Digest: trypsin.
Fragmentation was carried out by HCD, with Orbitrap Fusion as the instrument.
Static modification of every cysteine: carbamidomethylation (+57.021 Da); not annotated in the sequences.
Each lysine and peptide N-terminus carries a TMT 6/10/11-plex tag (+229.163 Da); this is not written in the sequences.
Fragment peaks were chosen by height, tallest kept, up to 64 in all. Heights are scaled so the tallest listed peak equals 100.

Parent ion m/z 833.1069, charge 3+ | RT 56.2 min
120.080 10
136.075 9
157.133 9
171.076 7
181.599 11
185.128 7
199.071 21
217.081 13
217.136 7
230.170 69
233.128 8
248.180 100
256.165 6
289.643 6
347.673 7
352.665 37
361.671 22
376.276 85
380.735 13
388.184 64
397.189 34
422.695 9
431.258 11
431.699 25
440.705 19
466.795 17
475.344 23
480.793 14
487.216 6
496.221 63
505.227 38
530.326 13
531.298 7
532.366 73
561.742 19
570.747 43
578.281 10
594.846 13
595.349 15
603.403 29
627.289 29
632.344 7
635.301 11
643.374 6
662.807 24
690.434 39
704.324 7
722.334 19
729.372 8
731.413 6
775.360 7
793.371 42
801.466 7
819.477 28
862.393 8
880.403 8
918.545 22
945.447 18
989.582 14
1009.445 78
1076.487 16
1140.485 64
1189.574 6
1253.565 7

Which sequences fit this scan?
SGGM(+15.99)GSASEMLAALAVESAGVK 99%

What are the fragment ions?
  376.28 y1
  475.34 y2
  532.37 y3
  603.40 y4
  690.43 y5
  819.48 y6
  918.55 y7
  989.58 y8
  578.28 b4
  635.30 b5
  722.33 b6
  793.37 b7
  880.40 b8
  1009.45 b9
  1140.49 b10
  1253.57 b11
  801.47 y6-H2O
  704.32 b6-H2O
  729.37 b7-CH4SO
  775.36 b7-H2O
  862.39 b8-H2O
  945.45 b9-CH4SO
  1076.49 b10-CH4SO
  1189.57 b11-CH4SO
  256.17 int. LAA
  230.17 tag ion